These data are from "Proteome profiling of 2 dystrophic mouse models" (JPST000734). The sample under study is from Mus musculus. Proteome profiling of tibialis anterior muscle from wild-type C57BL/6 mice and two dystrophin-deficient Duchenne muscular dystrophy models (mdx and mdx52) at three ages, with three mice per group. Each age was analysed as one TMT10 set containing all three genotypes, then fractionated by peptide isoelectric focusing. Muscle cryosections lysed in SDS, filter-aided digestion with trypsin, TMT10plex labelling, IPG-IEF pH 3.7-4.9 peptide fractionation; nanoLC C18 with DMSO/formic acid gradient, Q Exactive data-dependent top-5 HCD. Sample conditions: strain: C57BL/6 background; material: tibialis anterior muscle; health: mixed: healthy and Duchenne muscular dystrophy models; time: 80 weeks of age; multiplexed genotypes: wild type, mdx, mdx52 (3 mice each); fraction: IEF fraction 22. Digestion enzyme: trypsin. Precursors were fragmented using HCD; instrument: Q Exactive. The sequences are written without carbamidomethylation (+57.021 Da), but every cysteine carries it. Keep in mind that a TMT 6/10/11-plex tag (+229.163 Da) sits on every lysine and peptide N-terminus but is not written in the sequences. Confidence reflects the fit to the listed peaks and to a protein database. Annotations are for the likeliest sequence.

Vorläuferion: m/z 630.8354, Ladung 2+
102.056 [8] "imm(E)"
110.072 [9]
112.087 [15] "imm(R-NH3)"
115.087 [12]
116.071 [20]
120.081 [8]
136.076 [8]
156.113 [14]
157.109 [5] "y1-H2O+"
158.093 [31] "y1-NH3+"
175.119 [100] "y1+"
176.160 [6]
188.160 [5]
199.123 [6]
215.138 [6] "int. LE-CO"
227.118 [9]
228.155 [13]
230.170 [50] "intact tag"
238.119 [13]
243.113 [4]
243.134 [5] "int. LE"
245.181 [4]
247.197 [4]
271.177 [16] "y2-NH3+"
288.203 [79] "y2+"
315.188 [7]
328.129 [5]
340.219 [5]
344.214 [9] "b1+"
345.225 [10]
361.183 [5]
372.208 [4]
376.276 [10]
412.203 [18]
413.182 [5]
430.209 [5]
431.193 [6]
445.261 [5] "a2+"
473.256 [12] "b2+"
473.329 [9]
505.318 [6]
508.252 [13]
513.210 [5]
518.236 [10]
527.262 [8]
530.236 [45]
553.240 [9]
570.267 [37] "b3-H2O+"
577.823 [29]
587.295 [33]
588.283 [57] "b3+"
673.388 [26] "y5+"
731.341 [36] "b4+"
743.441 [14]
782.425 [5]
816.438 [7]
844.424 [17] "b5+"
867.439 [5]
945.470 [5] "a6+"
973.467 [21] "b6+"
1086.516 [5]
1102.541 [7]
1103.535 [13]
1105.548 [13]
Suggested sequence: NEDE[+14.0157]LELR
Probability: 0.90
Could also be: none
Mods: methylation on E4; Formula: C50[13C]4H90N13[15N]O20; Calculated mass: 1259.6560 Da; Error: +0.2 ppm; Share of listed intensity explained: 54%; Bond coverage: 7 of 7; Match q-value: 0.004; Precursor neutral mass: 1259.656 Da; Order not shown by the fragments: none